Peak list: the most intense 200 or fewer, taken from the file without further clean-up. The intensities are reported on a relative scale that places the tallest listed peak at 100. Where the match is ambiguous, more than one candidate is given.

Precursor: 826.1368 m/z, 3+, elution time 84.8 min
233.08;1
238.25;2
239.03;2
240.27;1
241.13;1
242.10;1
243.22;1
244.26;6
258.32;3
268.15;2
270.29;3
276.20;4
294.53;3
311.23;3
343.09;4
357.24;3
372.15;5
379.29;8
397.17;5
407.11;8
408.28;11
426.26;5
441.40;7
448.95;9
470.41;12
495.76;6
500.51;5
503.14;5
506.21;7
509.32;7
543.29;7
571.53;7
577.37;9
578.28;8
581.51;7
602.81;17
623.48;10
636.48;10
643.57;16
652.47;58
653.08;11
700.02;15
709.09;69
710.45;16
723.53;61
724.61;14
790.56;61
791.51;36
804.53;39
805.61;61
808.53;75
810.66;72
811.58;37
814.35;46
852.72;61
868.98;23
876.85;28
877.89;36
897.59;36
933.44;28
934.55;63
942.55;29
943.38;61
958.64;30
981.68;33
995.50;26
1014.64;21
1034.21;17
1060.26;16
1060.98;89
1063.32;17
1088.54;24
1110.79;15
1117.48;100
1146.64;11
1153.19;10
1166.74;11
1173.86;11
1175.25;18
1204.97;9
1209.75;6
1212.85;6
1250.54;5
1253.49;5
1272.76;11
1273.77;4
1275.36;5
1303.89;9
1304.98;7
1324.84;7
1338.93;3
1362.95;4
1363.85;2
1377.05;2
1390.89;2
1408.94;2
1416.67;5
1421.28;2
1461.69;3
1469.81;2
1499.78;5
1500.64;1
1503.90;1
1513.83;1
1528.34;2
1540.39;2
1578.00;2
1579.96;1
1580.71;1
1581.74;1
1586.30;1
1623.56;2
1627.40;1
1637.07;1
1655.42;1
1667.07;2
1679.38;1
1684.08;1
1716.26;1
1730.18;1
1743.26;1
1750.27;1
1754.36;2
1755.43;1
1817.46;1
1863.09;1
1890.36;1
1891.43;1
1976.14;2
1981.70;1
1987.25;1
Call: TAYLQFRQPVVIYSSPGVILPK
Match probability: 0.99
Close rivals: n/a
Chemical formula: C118H186N28O30
Theoretical neutral mass: 2475.3890 Da
Matched intensity: 45%
Bonds covered: 11 of 21
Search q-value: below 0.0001
Precursor neutral mass: 2475.389 Da
Order taken from the database: T1-L4, F6-V10, P16-V18, P21-K22
Annotated peaks: y2+ at 244.26 | y3+ at 357.24 | y4+ at 470.41 | b5+ at 577.37 | b10++ at 602.81 | b11-H2O++ at 643.57 | b11++ at 652.47 | b12-H2O++ at 700.02 | b12++ at 709.09 | y7+ at 723.53 | y7+ iso1 at 724.61 | b13++ at 790.56 | y8+ at 810.66 | y8+ iso1 at 811.58 | b15++ at 877.89 | y9+ at 897.59 | b18-H2O++ or b18-NH3++ at 995.50 | y18++ at 1014.64 | b19++ or y10+ at 1060.98 | b9-NH3+ at 1088.54 | b20++ at 1117.48 | y11+ at 1173.86 | b10+ at 1204.97 | y12+ at 1272.76 | y12+ iso1 at 1273.77 | b11+ at 1303.89 | b11+ iso1 at 1304.98

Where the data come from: Protease: trypsin. The fragment scans are low resolution (about ±0.5 m/z).